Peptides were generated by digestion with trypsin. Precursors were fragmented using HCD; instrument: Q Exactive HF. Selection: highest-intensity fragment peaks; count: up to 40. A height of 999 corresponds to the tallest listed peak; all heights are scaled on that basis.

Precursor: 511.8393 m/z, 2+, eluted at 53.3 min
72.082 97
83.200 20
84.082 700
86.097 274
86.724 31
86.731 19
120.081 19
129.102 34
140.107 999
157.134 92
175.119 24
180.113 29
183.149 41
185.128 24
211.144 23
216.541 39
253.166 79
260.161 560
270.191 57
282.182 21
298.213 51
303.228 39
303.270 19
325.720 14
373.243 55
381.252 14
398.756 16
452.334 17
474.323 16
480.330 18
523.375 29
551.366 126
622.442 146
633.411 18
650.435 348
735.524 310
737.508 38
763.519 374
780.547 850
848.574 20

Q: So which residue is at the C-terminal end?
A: G (glycine).

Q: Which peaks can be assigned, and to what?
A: 260.161 -> y2, 763.519 -> b7, 650.435 -> b6, 735.524 -> a7, 86.097 -> Imm-L/I, 622.442 -> a6, 551.366 -> b5, 72.082 -> Imm-V, 253.166 -> b2-NH3, 270.191 -> b2, 373.243 -> y3, 282.182 -> int(PIA), 480.330 -> b4, 633.411 -> b6-NH3, 452.334 -> a4, 474.323 -> b8²⁺, 381.252 -> int(PIAV), 325.720 -> b6²⁺

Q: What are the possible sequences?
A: LRPIAVIK(+56.03)G
Assignment confidence: good